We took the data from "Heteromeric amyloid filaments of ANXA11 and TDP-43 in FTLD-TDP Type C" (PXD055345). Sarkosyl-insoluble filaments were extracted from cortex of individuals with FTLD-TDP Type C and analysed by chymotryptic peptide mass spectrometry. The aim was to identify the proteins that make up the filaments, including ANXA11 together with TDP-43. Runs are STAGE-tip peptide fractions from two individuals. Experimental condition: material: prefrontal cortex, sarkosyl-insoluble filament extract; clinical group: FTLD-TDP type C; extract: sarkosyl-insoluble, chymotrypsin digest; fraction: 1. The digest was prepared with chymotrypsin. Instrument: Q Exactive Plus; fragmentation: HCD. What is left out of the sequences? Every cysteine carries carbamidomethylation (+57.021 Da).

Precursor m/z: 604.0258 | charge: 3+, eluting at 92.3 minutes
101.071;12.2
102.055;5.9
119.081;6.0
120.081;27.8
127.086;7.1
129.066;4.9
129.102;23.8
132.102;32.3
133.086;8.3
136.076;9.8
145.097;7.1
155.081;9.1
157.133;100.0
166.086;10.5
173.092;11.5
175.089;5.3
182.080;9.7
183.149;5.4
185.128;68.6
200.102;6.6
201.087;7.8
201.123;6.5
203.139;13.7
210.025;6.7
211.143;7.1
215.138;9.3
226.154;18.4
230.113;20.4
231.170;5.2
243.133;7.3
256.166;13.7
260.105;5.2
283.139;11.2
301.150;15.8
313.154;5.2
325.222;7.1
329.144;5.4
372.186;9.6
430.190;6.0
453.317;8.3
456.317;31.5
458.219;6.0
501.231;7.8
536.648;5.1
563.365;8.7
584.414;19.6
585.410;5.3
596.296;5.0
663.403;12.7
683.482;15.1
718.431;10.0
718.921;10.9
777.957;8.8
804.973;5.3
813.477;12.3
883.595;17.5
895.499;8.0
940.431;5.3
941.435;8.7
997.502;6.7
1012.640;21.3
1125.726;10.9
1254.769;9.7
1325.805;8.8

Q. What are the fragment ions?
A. 132.102 (y1 +L) | 231.170 (y2 +V) | 456.317 (y4 +PK) | 584.414 (y5 +K) | 683.482 (y6 +V) | 883.595 (y8 +SI) | 1012.640 (y9 +E) | 1125.726 (y10 +I) | 563.365 (y10 2+) | 1254.769 (y11 +E) | 1325.805 (y12 +A) | 663.403 (y12 2+) | 777.957 (y14 2+ +TQ) | 813.477 (y15 2+ +A) | 185.128 (b2 +AL) | 256.166 (b3 +A) | 718.431 (y13-H2O 2+) | 718.921 (y13-NH3 2+) | 157.133 (a2) | 145.097 (internal AT-CO) | 155.081 (internal AT-H2O) | 173.092 (internal AT) | 200.102 (internal QA) | 201.087 (internal AE) | 201.123 (internal SI) | 215.138 (internal EI-CO) | 226.154 (internal KP) | 230.113 (internal TQ) | 243.133 (internal EI) | 283.139 (internal ATQ-H2O) | 301.150 (internal ATQ) | 325.222 (internal VKP) | 329.144 (internal QAE) | 372.186 (internal ATQA) | 430.190 (internal TQAE) | 453.317 (internal VKPK) | 101.071 (Q immonium) | 102.055 (E immonium)

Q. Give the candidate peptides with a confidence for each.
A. ALATQAEIESIVKPKVL [0.99]

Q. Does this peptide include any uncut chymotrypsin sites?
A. The count is 1, after L2.